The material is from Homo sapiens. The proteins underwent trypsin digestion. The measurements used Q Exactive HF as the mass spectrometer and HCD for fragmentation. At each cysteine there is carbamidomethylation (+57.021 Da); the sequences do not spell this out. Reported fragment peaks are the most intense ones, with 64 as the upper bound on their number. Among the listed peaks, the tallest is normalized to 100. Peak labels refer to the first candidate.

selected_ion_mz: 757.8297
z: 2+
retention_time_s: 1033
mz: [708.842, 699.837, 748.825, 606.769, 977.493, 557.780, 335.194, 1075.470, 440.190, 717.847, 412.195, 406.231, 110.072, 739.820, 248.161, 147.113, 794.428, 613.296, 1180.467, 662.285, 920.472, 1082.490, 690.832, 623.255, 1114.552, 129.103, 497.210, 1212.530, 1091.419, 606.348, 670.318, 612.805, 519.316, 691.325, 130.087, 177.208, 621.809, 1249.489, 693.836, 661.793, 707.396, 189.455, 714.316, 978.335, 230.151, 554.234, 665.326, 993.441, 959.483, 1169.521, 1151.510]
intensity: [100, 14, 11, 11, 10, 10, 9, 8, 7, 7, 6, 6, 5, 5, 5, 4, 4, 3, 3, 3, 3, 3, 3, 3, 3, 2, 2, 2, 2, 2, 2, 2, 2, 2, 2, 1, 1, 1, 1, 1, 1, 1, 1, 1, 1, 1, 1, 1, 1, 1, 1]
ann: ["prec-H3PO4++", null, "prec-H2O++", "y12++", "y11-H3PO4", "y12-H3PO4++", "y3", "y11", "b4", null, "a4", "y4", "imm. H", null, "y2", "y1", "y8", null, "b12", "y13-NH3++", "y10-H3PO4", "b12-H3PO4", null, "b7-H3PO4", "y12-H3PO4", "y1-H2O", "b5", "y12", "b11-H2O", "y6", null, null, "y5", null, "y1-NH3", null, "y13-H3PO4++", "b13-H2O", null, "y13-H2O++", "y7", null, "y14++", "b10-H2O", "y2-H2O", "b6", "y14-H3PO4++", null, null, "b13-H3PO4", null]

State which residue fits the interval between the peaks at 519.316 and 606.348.
Difference 87.032, in line with serine (S) (residue mass 87.032).

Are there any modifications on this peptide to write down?
Yes. On the peptide: phosphorylation on S7.

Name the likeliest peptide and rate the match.
#1 SSQHGGS(+79.97)STSLASTK (95%)

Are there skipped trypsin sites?
Zero.

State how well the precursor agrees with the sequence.
Calculation gives m/z 757.8278, hence an error of +2.6 ppm.

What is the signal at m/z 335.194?
The ion y3 gives the peak at m/z 335.194; it corresponds to the last 3 residues (STK), charge 1+.

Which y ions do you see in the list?
y1, y2, y3, y4, y5, y6, y7, y8, y11, y12 and y14.